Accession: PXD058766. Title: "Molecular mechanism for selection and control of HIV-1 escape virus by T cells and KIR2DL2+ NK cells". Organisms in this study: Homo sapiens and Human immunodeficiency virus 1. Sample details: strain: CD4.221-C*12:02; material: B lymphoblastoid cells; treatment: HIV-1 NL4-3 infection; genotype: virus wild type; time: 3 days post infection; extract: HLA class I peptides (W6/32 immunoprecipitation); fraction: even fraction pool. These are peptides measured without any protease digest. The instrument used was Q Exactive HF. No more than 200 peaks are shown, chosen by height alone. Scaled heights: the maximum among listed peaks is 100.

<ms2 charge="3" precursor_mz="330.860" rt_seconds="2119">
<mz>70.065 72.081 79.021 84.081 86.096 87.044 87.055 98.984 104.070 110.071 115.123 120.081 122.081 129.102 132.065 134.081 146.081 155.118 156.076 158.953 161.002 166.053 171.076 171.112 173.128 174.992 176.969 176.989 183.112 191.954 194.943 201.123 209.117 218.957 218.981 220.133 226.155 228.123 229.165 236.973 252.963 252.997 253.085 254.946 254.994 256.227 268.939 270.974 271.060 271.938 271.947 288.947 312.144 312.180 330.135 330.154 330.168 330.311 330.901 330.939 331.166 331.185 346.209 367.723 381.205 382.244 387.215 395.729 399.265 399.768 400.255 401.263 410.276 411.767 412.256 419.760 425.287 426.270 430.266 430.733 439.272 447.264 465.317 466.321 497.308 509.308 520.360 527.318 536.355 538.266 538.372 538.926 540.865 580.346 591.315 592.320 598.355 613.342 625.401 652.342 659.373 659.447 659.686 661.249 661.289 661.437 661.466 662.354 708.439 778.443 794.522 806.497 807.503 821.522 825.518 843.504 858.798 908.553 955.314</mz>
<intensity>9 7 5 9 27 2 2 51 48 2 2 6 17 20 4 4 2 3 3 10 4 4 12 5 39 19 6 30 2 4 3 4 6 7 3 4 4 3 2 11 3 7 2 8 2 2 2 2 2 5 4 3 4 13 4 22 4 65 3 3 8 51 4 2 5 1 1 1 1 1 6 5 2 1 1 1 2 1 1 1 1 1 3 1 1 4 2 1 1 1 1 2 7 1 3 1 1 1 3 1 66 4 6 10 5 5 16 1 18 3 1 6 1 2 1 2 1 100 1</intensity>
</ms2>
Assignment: SIKAPKISM(+15.99)
Assignment confidence: 90%
PTMs: oxidation on M9; Chemical formula: C43H79N11O13S; Calculated monoisotopic mass: 989.5580 Da; Explained intensity: 13%; Bond coverage: 7 of 8; From protein: Neuroblast differentiation-associated protein AHNAK (AHNAK, Q09666); Observed mass: 989.558 Da; Residues whose order the peaks leave open: S1-I2
Assigned peaks: 70.065 (immonium P); 84.081 (immonium K-NH3); 86.096 (immonium L/I); 166.053 (y1); 173.128 (a2); 183.112 (b2-H2O); 201.123 (b2); 253.085 (y2); 382.244 (b4-H2O); 387.215 (y7-NH3^2); 395.729 (y7^2); 400.255 (b4); 430.266 (y4-CH4SO); 497.308 (b5); 527.318 (y5-CH4SO); 591.315 (y5); 592.320 (y5 M+1); 598.355 (y6-CH4SO); 625.401 (b6); 662.354 (y6); 825.518 (b8)